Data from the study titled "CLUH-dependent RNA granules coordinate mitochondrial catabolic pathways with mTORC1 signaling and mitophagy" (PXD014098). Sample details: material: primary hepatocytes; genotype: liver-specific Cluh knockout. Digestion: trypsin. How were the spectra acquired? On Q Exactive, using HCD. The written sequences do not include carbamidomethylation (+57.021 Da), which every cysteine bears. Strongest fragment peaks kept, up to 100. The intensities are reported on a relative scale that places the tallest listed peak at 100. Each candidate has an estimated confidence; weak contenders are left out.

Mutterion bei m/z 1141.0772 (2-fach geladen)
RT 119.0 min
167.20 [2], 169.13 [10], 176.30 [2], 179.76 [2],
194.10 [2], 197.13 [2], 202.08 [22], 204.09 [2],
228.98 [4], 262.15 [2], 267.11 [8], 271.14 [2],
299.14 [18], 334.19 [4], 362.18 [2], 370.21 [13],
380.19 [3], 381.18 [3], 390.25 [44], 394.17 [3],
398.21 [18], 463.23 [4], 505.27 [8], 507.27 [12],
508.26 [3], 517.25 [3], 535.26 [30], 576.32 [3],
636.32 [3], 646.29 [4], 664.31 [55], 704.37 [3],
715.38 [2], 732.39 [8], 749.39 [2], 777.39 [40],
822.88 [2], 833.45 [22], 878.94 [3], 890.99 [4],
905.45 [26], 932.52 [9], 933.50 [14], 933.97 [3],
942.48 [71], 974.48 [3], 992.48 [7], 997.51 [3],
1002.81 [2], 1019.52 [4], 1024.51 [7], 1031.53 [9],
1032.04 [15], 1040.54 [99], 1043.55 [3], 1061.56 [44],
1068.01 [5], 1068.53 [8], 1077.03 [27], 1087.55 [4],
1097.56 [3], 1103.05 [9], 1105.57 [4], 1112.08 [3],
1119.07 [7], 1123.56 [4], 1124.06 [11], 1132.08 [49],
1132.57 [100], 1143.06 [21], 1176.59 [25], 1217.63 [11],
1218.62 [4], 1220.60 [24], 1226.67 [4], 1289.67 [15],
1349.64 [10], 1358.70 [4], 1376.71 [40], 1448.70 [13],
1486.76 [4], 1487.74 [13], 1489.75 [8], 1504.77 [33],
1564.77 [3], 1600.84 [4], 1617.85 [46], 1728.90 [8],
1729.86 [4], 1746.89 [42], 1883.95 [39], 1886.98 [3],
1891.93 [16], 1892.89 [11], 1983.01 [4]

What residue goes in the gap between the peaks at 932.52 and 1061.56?
With a residue mass of 129.04, glutamate (E) matches the gap of 129.04.

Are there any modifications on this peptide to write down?
The answer is no.

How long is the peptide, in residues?
Its length is 20 residues.

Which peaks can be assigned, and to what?
- int(PV-CO), 169.13
- int(PV), 197.13
- b2, 202.08
- int(HE), 267.11
- a3, 271.14
- b3, 299.14
- int(PVH), 334.19
- a4, 370.21
- b4-H2O, 380.19
- b4-NH3, 381.18
- y3, 390.25
- b4, 398.21
- int(PVHE), 463.23
- y4, 505.27
- a5, 507.27
- int(HEIQ), 508.26
- b5-H2O, 517.25
- b5, 535.26
- int(PVHEI), 576.32
- a6, 636.32
- b6-H2O, 646.29
- b6, 664.31
- int(PVHEIQ), 704.37
- y6-NH3, 715.38
- y6, 732.39
- b7, 777.39
- y7, 833.45
- b8, 905.45
- y8, 932.52
- y16-NH3^2, 933.97
- y16^2, 942.48
- b9-H2O, 974.48
- b9, 992.48
- b18^2, 1024.51
- y18-H2O^2, 1031.53
- y18-NH3^2, 1032.04
- y18^2, 1040.54
- y9-H2O, 1043.55
- y9, 1061.56
- b19^2, 1068.01
- b10-H2O, 1087.55
- y19^2, 1097.56
- b10, 1105.57
- parent-H2O^2, 1132.08
- parent-NH3^2, 1132.57
- y10, 1176.59
- b11, 1220.60
- y11, 1289.67
- b12, 1349.64
- y12-H2O, 1358.70
- y12, 1376.71
- b13, 1448.70
- y13-H2O, 1486.76
- y13-NH3, 1487.74
- y13, 1504.77
- y14-NH3, 1600.84
- y14, 1617.85
- y15-H2O, 1728.90
- y15-NH3, 1729.86
- y15, 1746.89
- y16, 1883.95
- b17, 1891.93
- y17, 1983.01

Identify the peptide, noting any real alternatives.
  SNPVHEIQSLDEVTNLDRSK (very high, 99%)

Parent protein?
Endoplasmic reticulum resident protein 44 (Erp44, Q9D1Q6), residues 141 to 160.